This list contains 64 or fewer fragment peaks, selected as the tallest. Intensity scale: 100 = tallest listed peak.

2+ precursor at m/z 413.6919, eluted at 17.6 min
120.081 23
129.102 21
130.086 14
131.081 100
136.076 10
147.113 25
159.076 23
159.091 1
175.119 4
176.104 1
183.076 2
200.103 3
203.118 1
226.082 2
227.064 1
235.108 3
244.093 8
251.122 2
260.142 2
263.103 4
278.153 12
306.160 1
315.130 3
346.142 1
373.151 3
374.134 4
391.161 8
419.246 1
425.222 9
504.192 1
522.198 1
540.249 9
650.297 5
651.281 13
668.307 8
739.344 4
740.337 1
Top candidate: SAQDFMK
Confidence: 0.99
Chemical formula: C35H55N9O12S | Intensity explained: 89% | Cleavages seen: 6 of 6 | Measured neutral mass: 825.369 Da | Order taken from the database: none
Peak labels: 120.081 imm(F), 129.102 y1-18, 130.086 y1-17, 131.081 a2, 147.113 y1, 159.076 b2, 200.103 internal AQ, 235.108 internal DF-28, 244.093 internal QD, 260.142 y2-18, 263.103 internal DF, 278.153 y2, 315.130 internal AQD, 391.161 internal QDF, 425.222 y3, 522.198 internal QDFM, 540.249 y4, 650.297 y5-18, 651.281 y5-17, 668.307 y5, 739.344 y6

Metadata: The digestion used trypsin. Measured on Q Exactive HF (HCD).